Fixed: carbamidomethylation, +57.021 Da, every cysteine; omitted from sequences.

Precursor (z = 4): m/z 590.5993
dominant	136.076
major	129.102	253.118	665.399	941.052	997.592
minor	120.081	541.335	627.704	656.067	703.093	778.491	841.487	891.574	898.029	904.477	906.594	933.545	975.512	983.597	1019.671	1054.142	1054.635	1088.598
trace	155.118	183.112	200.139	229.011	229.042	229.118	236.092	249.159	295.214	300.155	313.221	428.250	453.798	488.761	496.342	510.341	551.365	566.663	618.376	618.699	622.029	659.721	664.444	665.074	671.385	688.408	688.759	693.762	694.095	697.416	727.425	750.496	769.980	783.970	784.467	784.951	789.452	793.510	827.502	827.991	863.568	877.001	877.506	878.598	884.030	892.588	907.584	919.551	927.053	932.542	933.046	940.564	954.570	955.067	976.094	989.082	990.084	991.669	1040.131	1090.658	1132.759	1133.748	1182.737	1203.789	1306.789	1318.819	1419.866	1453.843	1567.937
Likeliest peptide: KAIDLFTDAIKLNPRLAILYA
Match probability: 0.99
Chemical formula: C111H183N27O29; Calculated monoisotopic mass: 2358.3675 Da; Mass error: +0.3 ppm; Cleavages seen: 13 of 20; Residues whose order the peaks leave open: K1-A2, K11-L12, N13-A17, Y20-A21
Peak labels:
ion	m/z
immonium F	120.081
immonium Y	136.076
b2-NH3	183.112
b2	200.139
int ID	229.118
y2	253.118
b3-H2O	295.214
int AID	300.155
b3	313.221
b4	428.250
b5	541.335
int PRLAI	551.365
b17^3	627.704
b12^2	665.399
b6	688.408
b19^3	703.093
b7	789.452
b8	904.477
b17-NH3^2	932.542
b17-NH3^2 iso1	933.046
b17-NH3^2 iso2	933.545
b17^2	941.052
b9	975.512
b18-NH3^2	989.082
b18^2	997.592
b19^2	1054.142
b19^2 iso1	1054.635
b10	1088.598

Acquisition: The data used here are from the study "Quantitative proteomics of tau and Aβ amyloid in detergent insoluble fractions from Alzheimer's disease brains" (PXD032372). Source species: Homo sapiens. Recorded for this sample: material: frontal cortex; clinical group: Alzheimer's disease. The sample was digested using Lys-N. Setup: Orbitrap Eclipse, HCD.